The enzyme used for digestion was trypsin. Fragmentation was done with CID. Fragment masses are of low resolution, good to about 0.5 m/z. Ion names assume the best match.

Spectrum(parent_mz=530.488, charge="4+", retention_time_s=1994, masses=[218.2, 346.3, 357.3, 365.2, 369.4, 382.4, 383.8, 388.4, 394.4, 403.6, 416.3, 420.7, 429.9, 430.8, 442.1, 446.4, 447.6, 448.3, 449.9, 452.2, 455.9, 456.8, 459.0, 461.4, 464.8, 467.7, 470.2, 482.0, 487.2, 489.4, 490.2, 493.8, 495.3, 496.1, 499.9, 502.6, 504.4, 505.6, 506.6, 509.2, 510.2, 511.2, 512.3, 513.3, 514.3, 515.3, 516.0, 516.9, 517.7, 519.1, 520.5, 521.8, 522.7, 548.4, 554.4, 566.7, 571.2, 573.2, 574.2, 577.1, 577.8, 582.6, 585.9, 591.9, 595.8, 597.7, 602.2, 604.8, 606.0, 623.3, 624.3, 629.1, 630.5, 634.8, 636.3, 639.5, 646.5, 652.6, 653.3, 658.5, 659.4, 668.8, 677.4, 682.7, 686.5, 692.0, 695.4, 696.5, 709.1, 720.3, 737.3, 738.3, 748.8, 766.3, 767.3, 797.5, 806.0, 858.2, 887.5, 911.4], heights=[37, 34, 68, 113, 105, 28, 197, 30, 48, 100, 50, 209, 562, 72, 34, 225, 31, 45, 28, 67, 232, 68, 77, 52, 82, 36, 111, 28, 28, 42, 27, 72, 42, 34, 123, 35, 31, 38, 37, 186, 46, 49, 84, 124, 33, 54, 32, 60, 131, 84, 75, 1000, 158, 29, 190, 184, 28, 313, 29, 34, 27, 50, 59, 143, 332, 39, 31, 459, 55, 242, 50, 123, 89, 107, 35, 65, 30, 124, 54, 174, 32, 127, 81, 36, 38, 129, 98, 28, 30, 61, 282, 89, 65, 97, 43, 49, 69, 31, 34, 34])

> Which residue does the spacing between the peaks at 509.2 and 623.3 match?
Observed 114.1, residue mass 114.0, matched to asparagine (N).

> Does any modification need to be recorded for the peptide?
Yes, the following: propionamide on C12.

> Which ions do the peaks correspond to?
218.2	y2 +AK
346.3	y3 +Q
509.2	y4 +Y
623.3	y5 +N
737.3	y6 +N
369.4	y6++
911.4	y7 +C[+71.0371]
677.4	y11++
653.3	b6
766.3	b7 +I
383.8	b7++
604.8	b11++
403.6	b11+++
692.0	b12++ +C[+71.0371]
634.8	b16+++
658.5	b17+++ +A
595.8	b11-H2O++
554.4	b10++ or y14+++
629.1	y10++ or y16+++
510.2	y4 13C
624.3	y5 13C
738.3	y6 13C
767.3	b7 13C

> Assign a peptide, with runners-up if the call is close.
* YAHSHGIPDETC[+71.0371]NNYQAK: 90%

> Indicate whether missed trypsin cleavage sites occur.
No site was missed.

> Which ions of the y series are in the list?
y2, y3, y4, y5, y6, y7 and y11.